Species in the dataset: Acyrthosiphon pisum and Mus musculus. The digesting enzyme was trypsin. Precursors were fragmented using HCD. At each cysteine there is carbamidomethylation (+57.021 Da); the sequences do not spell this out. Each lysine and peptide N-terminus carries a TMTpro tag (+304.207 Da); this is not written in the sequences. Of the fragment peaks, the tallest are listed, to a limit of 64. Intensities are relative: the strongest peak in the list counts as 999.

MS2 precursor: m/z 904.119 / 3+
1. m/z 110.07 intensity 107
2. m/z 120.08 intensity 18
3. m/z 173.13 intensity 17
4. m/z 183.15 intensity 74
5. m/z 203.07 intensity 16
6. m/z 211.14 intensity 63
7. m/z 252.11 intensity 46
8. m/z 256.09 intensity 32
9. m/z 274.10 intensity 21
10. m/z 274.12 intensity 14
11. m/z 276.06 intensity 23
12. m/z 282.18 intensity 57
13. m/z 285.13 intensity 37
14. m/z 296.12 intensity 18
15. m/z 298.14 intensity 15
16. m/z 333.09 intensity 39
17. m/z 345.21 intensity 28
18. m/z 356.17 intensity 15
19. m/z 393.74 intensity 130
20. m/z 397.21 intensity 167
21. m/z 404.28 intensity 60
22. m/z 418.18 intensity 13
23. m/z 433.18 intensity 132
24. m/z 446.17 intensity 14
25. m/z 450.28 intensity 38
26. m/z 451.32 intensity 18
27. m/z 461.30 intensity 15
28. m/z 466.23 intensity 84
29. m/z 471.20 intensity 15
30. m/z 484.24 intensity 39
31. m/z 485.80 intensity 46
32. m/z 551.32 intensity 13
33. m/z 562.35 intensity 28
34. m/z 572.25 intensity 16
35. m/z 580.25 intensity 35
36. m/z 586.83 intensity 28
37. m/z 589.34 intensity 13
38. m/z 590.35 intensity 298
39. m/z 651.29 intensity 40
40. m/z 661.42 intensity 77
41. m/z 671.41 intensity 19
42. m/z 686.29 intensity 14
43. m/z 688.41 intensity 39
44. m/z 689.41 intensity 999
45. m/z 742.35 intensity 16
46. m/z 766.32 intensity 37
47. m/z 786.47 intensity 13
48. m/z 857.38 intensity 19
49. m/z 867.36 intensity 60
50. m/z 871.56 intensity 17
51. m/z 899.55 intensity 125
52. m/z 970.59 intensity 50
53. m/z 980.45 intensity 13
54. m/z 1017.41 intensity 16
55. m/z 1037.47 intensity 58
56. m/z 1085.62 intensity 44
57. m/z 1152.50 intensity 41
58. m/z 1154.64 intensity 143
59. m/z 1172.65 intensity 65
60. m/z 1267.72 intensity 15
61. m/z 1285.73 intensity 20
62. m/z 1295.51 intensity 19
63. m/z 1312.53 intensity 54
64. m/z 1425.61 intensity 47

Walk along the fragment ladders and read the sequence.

With a charge of 3+, the precursor at m/z 904.119 amounts to 2709.335 Da as a neutral molecule.

y series, read from the C-terminus, starting from water plus a proton (19.018):
y2 296.12: +277.10 = possibly N + Y
y3 433.18: +137.06 = H
y4 580.25: +147.07 = F
y5 651.29: +71.04 = A
y6 766.32: +115.03 = D
y7 867.36: +101.04 = T
y8 980.45: +113.09 = L/I
y9 1037.47: +57.02 = G
y10 1152.50: +115.03 = D
y11 1312.53: +160.03 = C(+57.02)
y12 1425.61: +113.08 = L/I
From the final y ion to the full peptide (MH+): 1284.73 = a gap (residues unknown)

The b series goes from the N-terminus, and its starting value is a proton (1.007):
b1 404.28: +403.27 = V with the terminal +304.21
b2 461.30: +57.02 = G
b3 590.35: +129.05 = E
b4 689.41: +99.06 = V
b5 786.47: +97.06 = P
b6 899.55: +113.08 = L/I
b7 970.59: +71.04 = A
b8 1085.62: +115.03 = D
b9 1172.65: +87.03 = S
b10 1285.73: +113.08 = L/I

Putting the steps together: VGEVPLADSLLCDGLTDAFH<277.10>. This is not a full sequence. Any L could be I.

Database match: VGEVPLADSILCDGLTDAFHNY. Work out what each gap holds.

- NY: calculated 277.106, observed 277.10
Calculated mass 2709.328 Da; observed 2709.335 Da.

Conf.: 0.99
Interpreted peaks:
689.41: b_4
590.35: b_3
397.21: PLAD internal
1154.64: b_9-H2O
433.18: y_3
899.55: b_6
110.07: imm. H
661.42: a_4
183.15: PL-CO internal
1172.65: b_9
211.14: PL internal
404.28: b_1
867.36: y_7
1037.47: y_9
282.18: PLA internal
1312.53: y_11
970.59: b_7
1425.61: y_12
252.11: HN internal
1085.62: b_8
1152.50: y_10
651.29: y_5
333.09: CDG internal
484.24: PLADS internal
766.32: y_6
285.13: FH internal
580.25: y_4
256.09: ADS-H2O internal
562.35: a_3
276.06: CD internal
274.10: ADS internal
1285.73: b_10
1295.51: y_11-NH3
671.41: b_4-H2O
120.08: imm. F
296.12: y_2
871.56: a_6
203.07: DS internal
1267.72: b_10-H2O
461.30: b_2
356.17: AFH internal
471.20: DAFH internal
446.17: LCDG internal
274.12: LC internal
786.47: b_5
980.45: y_8